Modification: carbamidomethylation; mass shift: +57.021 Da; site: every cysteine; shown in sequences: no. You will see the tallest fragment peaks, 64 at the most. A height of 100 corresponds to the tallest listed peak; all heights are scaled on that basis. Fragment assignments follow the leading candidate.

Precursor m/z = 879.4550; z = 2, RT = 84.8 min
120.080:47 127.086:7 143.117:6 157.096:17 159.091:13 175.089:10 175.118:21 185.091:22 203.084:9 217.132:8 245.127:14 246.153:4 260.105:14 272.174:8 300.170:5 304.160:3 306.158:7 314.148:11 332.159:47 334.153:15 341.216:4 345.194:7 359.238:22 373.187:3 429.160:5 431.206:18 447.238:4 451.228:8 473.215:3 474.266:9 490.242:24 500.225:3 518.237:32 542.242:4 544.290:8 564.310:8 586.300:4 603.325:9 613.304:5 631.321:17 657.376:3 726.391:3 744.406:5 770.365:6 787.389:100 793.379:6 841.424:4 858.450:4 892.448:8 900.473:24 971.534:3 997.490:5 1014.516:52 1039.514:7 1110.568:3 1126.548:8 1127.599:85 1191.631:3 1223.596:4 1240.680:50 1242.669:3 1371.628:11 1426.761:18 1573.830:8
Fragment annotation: y1 +R (175.118) | y2 +A (246.153) | y3 +I (359.238) | y4 +D (474.266) | y7 +PSE (787.389) | y8 +I (900.473) | y9 +N (1014.516) | y10 +L (1127.599) | y11 +I (1240.680) | y12 +W (1426.761) | y13 +F (1573.830) | b2 +SP (185.091) | b3 +F (332.159) | b4 +W (518.237) | b5 +I (631.321) | b6 +L (744.406) | b7 +N (858.450) | b8 +I (971.534) | y7-NH3 (770.365) | y9-NH3 (997.490) | y10-NH3 (1110.568) | b3-H2O (314.148) | b4-H2O (500.225) | b5-H2O (613.304) | b6-H2O (726.391) | b7-NH3 (841.424) | a2 (157.096) | a3 (304.160) | a4 (490.242) | a5 (603.325) | internal-PF-CO (217.132) | internal-PF (245.127) | internal-WI-CO (272.174) | internal-WI (300.170) | internal-FW-CO (306.158) | internal-FW (334.153) | internal-ILN (341.216) | internal-PSED (429.160) | internal-PFW (431.206) | internal-FWI (447.238) | internal-PSEDI (542.242) | internal-PFWI (544.290) | internal-PFWIL (657.376) | imm F (120.080) | imm W (159.091)
Candidate sequences:
1. SPFWILNIPSEDIAR | 90%
Elemental formula: C82H124N20O23 | Calculated mass: 1756.9148 Da | Precursor mass error: -11.0 ppm | Explained intensity: 86% | Bond coverage: 11 of 14 | Protein: tRNA (guanine(10)-N(2))-methyltransferase TRMT11 (Trmt11, Q9CWH5) | Residues: 47-61 | Neutral mass: 1756.895 Da

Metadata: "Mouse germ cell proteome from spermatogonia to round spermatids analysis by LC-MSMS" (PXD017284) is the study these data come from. Derived from Mus musculus. Proteomic profiling of mouse male germ cells isolated at nine sub-stages of spermatogenesis, from spermatogonia through meiosis to round spermatids. Each sample's peptides were split into five high-pH fractions and each fraction was analysed three times. Recorded for this sample: material: male germ cells; fraction: fraction 4. Proteins were subjected to digestion with trypsin. Precursors were fragmented using HCD; instrument: Q Exactive HF.